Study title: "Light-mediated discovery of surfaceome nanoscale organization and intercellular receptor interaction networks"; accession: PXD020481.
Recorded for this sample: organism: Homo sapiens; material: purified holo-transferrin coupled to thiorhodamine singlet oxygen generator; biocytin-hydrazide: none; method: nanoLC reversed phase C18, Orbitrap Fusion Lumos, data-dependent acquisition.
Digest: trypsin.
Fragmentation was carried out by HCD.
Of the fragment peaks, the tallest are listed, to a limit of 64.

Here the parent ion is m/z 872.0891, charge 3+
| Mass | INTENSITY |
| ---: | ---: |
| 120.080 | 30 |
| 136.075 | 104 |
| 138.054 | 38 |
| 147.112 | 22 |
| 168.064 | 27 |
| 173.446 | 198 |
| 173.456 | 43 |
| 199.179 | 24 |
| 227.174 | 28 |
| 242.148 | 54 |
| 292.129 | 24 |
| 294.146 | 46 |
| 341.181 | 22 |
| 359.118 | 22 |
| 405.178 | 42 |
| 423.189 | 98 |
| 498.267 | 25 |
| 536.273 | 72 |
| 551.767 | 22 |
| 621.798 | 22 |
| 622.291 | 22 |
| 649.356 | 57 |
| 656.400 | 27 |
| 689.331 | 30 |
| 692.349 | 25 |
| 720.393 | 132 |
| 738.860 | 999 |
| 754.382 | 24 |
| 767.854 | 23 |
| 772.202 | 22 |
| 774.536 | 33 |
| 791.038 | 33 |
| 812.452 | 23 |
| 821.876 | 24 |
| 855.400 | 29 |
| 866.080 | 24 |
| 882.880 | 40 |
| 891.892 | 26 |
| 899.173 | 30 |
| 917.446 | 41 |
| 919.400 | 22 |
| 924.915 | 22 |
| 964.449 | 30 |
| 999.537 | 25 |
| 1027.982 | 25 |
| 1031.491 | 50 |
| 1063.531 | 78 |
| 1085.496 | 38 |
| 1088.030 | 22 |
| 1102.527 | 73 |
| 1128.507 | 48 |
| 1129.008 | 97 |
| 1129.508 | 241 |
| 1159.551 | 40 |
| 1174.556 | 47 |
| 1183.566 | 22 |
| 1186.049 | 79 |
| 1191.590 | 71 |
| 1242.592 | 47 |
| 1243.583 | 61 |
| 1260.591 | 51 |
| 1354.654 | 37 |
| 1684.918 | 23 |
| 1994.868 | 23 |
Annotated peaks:
120.080 → Imm-F
136.075 → Imm-Y
147.112 → y1
199.179 → a2
227.174 → b2
292.129 → internal YQ
294.146 → y2
359.118 → internal QN(+0.98)D
405.178 → y3-H2O
423.189 → y3
536.273 → y4
551.767 → b9++
621.798 → b11-H2O++
622.291 → b11-NH3++
649.356 → y5
720.393 → y6
754.382 → b6
767.854 → b13-NH3++
866.080 → precursor-H2O+++
882.880 → b15-NH3++
917.446 → b7
999.537 → y9-CH4SO
1031.491 → b8
1063.531 → y9
1085.496 → b9-NH3
1088.030 → b19-NH3++
1102.527 → b9
1159.551 → b10
1174.556 → y10-NH3
1191.590 → y10
1242.592 → b11-H2O
1243.583 → b11-NH3
1260.591 → b11
1354.654 → y11
First choice: IIFHENYNAGTYQN(+0.98)DIALIEM(+15.99)K
Assignment confidence: 95%
Modified residues: deamidation on N14 and oxidation on M21; Molecular formula: C117H176N28O38S; Calculated mass: 2613.2421 Da; Mass error: +1.3 ppm; Bond coverage: 15 of 21; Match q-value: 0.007; Organism: Homo sapiens